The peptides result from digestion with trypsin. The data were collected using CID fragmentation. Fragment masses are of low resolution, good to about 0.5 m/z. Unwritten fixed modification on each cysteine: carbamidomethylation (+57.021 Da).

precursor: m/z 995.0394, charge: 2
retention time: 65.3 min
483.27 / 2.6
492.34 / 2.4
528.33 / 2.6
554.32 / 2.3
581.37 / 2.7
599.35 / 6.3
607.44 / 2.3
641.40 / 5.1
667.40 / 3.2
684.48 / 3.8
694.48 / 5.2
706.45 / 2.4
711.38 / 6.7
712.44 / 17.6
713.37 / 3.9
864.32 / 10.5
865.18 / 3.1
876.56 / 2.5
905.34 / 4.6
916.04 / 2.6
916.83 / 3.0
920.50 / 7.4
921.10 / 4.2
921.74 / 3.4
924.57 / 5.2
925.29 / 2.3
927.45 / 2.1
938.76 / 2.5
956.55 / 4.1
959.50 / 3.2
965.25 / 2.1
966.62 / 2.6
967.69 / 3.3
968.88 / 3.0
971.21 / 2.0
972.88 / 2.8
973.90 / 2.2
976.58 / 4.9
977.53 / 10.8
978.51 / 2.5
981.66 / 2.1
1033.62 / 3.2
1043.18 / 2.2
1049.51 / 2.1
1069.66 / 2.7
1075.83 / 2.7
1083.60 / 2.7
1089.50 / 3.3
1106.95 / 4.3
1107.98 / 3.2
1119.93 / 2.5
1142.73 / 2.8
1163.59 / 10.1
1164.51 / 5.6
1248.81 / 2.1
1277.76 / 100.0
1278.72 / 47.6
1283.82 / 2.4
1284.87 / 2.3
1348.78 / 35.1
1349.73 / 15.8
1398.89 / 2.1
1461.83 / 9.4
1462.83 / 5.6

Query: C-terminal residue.
R, that is, arginine.

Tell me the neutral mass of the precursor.
It is 1988.064 Da, since (m/z − 1.00728) × 2 gives that value.

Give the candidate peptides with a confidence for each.
LGDELLAPFLDVVDFLGR - high

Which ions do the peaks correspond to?
y11 1277.76
y11+i 1278.72
y12 1348.78
b7 712.44
y12+i 1349.73
y10-NH3 1163.59
y13 1461.83
y8 920.50
y10-NH3+i 1164.51
y13+i 1462.83
b7-H2O 694.48
b6 641.40
b9 956.55
b7+i 713.37
a7 684.48
y9 1033.62
b10 1069.66
b5 528.33
b12 1283.82
y6 706.45
y4 492.34
y5 607.44
b12+i 1284.87

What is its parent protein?
Uncharacterized protein (CHLRE_07g322950v5, A8I7C5), residues 122 to 139.

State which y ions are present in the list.
y4, y5, y6, y8, y9, y11, y12 and y13.

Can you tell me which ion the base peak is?
The peak at m/z 1277.76 comes from y11, that is, the last 11 residues (PFLDVVDFLGR), charge 1+.

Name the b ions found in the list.
b5, b6, b7, b9, b10 and b12.